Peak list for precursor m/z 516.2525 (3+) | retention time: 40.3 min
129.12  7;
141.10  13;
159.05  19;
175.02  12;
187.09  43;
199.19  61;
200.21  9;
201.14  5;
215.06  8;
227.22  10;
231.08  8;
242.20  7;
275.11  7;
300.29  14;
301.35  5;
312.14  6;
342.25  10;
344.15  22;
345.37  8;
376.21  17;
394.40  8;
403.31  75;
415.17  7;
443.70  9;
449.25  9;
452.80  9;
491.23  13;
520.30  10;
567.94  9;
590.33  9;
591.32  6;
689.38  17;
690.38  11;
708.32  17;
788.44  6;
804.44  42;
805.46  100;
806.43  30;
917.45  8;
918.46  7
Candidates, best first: {"GELIDDVPGMAHHR": "high, 99%"}
Modifications: none
Precursor mass error: -0.1 ppm
Matched intensity: 53%
Bonds covered: 10 of 13
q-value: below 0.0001
Protein match: NAD(P)H dehydrogenase (quinone) (MSMEG_1735, A0QT69)
Location: 117-130
Observed mass: 1545.736 Da
Order taken from the database: G1-E2, G9-M10
Ions assigned: 805.46 y(7), 403.31 y(7)^2+, 187.09 b(2), 806.43 y(7) iso1, 159.05 a(2), 708.32 y(6), 300.29 b(3), 175.02 y(1), 520.30 y(4), 567.94 y(10)^2+, 449.25 y(3), 452.80 y(8)^2+, 394.40 y(7)-H2O^2+, 312.14 y(2), 788.44 y(7)-NH3

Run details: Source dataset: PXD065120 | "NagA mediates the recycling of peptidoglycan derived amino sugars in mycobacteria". The specimen is from Mycolicibacterium smegmatis. Sample details: material: whole cells; medium: Middlebrook 7H9; time: mid-exponential phase (OD600 0.8); genotype: nagA deletion mutant. Protein cleavage by trypsin. The spectra were recorded on Orbitrap Fusion. Low-resolution MS/MS; allow 0.5 m/z on fragment masses.